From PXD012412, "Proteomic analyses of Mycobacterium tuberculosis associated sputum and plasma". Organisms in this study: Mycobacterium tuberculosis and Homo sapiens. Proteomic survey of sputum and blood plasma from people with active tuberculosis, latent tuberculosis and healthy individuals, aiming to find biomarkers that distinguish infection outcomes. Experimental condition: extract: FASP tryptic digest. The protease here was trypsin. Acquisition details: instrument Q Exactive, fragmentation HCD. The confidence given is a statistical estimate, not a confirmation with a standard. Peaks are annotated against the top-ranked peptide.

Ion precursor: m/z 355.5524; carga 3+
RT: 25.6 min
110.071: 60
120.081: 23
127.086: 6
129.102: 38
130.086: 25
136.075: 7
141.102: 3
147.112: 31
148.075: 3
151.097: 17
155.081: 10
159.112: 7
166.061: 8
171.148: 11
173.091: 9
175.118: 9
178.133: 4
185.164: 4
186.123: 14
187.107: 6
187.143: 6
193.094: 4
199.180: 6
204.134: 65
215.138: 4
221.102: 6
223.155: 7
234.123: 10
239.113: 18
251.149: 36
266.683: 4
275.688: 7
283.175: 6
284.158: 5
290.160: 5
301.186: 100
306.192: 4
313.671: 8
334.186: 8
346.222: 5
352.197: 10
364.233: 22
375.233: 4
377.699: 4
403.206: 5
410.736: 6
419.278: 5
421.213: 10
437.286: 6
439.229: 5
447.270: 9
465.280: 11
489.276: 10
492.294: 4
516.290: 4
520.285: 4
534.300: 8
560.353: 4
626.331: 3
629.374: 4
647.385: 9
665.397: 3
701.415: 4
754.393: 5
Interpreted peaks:
147.112	y1 +K
489.276	y4 +NVE
701.415	y6 +VL
364.233	b3 +LIH
129.102	y1-H2O
130.086	y1-NH3
410.736	y7-H2O 2+
346.222	b3-H2O
199.180	a2
110.071	imm. H
Likeliest peptide: LIHVLNVEK
Posterior probability: 90%
Modified residues: none; Formula: C49H85N13O13; Bonds covered: 3 of 8; Measured neutral mass: 1063.635 Da; Order not fixed by the main ion series: L1-H3, V4-L5, N6-E8